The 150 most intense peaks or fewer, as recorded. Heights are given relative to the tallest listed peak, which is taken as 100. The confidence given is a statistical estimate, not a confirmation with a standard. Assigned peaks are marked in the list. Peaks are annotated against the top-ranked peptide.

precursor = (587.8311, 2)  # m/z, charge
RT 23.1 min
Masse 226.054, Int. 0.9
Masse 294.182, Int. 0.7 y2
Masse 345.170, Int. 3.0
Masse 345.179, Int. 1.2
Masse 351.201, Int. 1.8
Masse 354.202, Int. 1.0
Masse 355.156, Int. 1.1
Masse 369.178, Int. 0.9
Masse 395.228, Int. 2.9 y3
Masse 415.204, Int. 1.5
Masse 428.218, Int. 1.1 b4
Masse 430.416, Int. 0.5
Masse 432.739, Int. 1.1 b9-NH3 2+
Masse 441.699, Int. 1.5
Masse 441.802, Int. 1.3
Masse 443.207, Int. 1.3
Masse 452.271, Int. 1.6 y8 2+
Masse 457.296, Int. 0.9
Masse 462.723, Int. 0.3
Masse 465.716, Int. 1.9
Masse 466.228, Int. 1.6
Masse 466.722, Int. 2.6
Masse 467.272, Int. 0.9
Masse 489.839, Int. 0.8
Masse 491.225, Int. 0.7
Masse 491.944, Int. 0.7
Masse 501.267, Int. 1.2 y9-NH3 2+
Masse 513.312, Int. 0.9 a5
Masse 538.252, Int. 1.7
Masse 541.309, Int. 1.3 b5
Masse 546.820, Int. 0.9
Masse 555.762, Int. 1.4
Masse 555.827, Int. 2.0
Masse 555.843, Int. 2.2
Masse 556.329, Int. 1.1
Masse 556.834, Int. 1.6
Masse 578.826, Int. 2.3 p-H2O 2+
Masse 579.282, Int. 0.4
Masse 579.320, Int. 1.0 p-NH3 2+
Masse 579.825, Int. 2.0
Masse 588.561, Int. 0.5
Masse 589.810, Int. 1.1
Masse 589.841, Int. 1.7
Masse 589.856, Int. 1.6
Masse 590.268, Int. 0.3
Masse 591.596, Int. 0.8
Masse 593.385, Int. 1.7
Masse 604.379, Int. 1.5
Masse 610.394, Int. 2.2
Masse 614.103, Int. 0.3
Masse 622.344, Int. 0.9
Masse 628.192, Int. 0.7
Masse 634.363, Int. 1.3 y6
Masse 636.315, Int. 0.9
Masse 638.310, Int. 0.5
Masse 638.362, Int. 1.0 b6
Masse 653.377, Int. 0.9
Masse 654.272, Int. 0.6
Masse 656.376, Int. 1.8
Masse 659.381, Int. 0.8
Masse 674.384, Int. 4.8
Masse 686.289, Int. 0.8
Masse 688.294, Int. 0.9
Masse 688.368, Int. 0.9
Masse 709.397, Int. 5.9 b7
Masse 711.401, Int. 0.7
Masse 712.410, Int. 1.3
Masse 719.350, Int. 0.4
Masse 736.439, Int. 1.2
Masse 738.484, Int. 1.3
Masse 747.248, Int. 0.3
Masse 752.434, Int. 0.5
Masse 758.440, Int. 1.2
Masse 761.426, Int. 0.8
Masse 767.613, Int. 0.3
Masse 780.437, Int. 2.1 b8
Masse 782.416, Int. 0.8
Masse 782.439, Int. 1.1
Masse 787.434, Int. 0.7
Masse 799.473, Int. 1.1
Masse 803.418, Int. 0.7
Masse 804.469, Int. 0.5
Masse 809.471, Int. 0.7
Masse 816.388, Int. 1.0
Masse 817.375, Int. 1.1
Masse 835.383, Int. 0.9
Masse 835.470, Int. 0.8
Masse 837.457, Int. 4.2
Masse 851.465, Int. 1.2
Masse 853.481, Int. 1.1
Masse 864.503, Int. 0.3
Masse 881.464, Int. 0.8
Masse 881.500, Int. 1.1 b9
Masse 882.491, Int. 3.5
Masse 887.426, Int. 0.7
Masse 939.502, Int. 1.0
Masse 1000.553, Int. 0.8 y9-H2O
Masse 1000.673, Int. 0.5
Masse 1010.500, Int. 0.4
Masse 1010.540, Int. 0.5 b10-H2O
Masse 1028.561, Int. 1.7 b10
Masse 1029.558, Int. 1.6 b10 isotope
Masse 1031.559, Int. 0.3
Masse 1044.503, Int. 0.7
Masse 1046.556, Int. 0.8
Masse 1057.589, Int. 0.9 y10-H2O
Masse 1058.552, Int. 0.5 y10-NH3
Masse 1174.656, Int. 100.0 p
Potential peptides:
1. VGDRLPAATFK 90%
PTMs: none; Formula: C53H87N15O15; Error: -2.5 ppm; Cleavages seen: 8 of 10

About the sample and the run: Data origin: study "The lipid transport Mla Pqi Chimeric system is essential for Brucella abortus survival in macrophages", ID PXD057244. In terms of species, the sample is from Brucella abortus. Sample details: material: cell lysate; extract: Strep-tag affinity pull-down of MpcA (MagStrep XT beads). The protease here was trypsin. The mass spectrometer used for acquisition was timsTOF Pro.